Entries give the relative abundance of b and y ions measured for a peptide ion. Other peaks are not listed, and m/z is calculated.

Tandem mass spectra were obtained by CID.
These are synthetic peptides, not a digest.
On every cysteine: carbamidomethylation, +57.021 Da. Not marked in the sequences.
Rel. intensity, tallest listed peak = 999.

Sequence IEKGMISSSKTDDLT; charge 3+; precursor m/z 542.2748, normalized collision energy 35
mass=186.118;height=1 [b3 2+]
mass=233.150;height=5 [y2]
mass=243.134;height=25 [b2]
mass=280.149;height=1 [b5 2+]
mass=336.691;height=15 [b6 2+]
mass=348.177;height=2 [y3]
mass=371.229;height=10 [b3]
mass=380.207;height=14 [b7 2+]
mass=390.193;height=4 [y7 2+]
mass=423.723;height=8 [b8 2+]
mass=428.250;height=4 [b4]
mass=433.709;height=12 [y8 2+]
mass=463.203;height=3 [y4]
mass=467.239;height=8 [b9 2+]
mass=477.225;height=19 [y9 2+]
mass=533.767;height=27 [y10 2+]
mass=559.291;height=13 [b5]
mass=564.251;height=5 [y5]
mass=581.810;height=9 [b11 2+]
mass=599.287;height=2 [y11 2+]
mass=639.324;height=52 [b12 2+]
mass=672.375;height=41 [b6]
mass=691.845;height=10 [y13 2+]
mass=692.346;height=28 [y6]
mass=696.837;height=227 [b13 2+]
mass=753.379;height=999 [b14 2+]
mass=756.367;height=7 [y14 2+]
mass=759.407;height=16 [b7]
mass=779.378;height=14 [y7]
mass=846.439;height=6 [b8]
mass=866.410;height=22 [y8]
mass=933.471;height=4 [b9]
mass=953.442;height=7 [y9]
mass=1061.566;height=1 [b10]
mass=1066.526;height=1 [y10]
mass=1162.614;height=1 [b11]
mass=1392.667;height=1 [b13]

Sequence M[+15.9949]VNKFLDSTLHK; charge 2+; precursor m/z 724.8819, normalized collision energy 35
mass=247.111;height=48 [b2]
mass=284.172;height=135 [y2]
mass=361.154;height=89 [b3]
mass=375.204;height=19 [b6 2+]
mass=397.256;height=45 [y3]
mass=407.227;height=21 [y7 2+]
mass=476.234;height=20 [b8 2+]
mass=480.761;height=13 [y8 2+]
mass=489.249;height=79 [b4]
mass=498.303;height=71 [y4]
mass=544.809;height=74 [y9 2+]
mass=583.300;height=32 [b10 2+]
mass=585.336;height=999 [y5]
mass=601.830;height=228 [y10 2+]
mass=636.317;height=170 [b5]
mass=651.364;height=486 [y11 2+]
mass=651.829;height=486 [b11 2+]
mass=700.362;height=369 [y6]
mass=749.401;height=103 [b6]
mass=813.446;height=286 [y7]
mass=864.428;height=720 [b7]
mass=951.460;height=61 [b8]
mass=960.515;height=437 [y8]
mass=1052.508;height=46 [b9]
mass=1088.610;height=123 [y9]
mass=1165.592;height=306 [b10]
mass=1202.653;height=133 [y10]
mass=1301.721;height=17 [y11]
mass=1302.651;height=95 [b11]

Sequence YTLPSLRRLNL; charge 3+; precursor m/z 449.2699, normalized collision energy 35
mass=132.102;height=4 [y1]
mass=246.145;height=1 [y2]
mass=265.118;height=118 [b2]
mass=336.219;height=8 [y5 2+]
mass=359.229;height=3 [y3]
mass=378.202;height=4 [b3]
mass=416.240;height=1 [b7 2+]
mass=436.277;height=10 [y7 2+]
mass=484.804;height=360 [y8 2+]
mass=494.290;height=2 [b8 2+]
mass=515.330;height=1 [y4]
mass=541.346;height=999 [y9 2+]
mass=550.832;height=14 [b9 2+]
mass=562.287;height=1 [b5]
mass=591.870;height=210 [y10 2+]
mass=607.854;height=12 [b10 2+]
mass=675.371;height=1 [b6]
mass=784.515;height=4 [y6]
mass=968.600;height=1 [y8]

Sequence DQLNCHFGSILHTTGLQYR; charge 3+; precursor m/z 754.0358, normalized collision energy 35
mass=244.093;height=144 [b2]
mass=290.166;height=8 [y4 2+]
mass=338.182;height=46 [y2]
mass=357.177;height=82 [b3]
mass=369.201;height=20 [y6 2+]
mass=419.725;height=13 [y7 2+]
mass=466.241;height=82 [y3]
mass=471.220;height=44 [b4]
mass=488.254;height=218 [y8 2+]
mass=530.219;height=33 [b9 2+]
mass=544.796;height=82 [y9 2+]
mass=579.325;height=103 [y4]
mass=586.761;height=94 [b10 2+]
mass=601.338;height=57 [y10 2+]
mass=631.250;height=120 [b5]
mass=636.346;height=395 [y5]
mass=643.303;height=79 [b11 2+]
mass=644.854;height=78 [y11 2+]
mass=673.365;height=726 [y12 2+]
mass=711.833;height=601 [b12 2+]
mass=737.394;height=885 [y6]
mass=746.899;height=83 [y13 2+]
mass=762.357;height=23 [b13 2+]
mass=768.309;height=158 [b6]
mass=812.880;height=133 [b14 2+]
mass=815.428;height=397 [y14 2+]
mass=838.442;height=859 [y7]
mass=841.391;height=119 [b15 2+]
mass=895.444;height=478 [y15 2+]
mass=897.933;height=104 [b16 2+]
mass=915.378;height=170 [b7]
mass=952.465;height=999 [y16 2+]
mass=972.399;height=115 [b8]
mass=975.501;height=440 [y8]
mass=1009.007;height=381 [y17 2+]
mass=1043.494;height=168 [b18 2+]
mass=1059.431;height=68 [b9]
mass=1088.585;height=88 [y9]
mass=1172.515;height=114 [b10]
mass=1201.669;height=6 [y10]
mass=1285.599;height=257 [b11]
mass=1288.701;height=29 [y11]
mass=1345.722;height=14 [y12]
mass=1422.658;height=4 [b12]
mass=1492.791;height=4 [y13]
mass=1629.850;height=1 [y14]
mass=1681.775;height=4 [b15]

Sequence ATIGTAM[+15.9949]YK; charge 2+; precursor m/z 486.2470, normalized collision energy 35
mass=147.113;height=8 [y1]
mass=173.092;height=88 [b2]
mass=286.176;height=24 [b3]
mass=310.176;height=42 [y2]
mass=315.152;height=11 [y5 2+]
mass=343.198;height=76 [b4]
mass=400.205;height=999 [y7 2+]
mass=444.245;height=45 [b5]
mass=450.728;height=63 [y8 2+]
mass=457.212;height=68 [y3]
mass=515.282;height=13 [b6]
mass=528.249;height=171 [y4]
mass=629.296;height=181 [y5]
mass=662.318;height=22 [b7]
mass=686.318;height=799 [y6]
mass=799.402;height=356 [y7]
mass=825.381;height=21 [b8]
mass=900.450;height=4 [y8]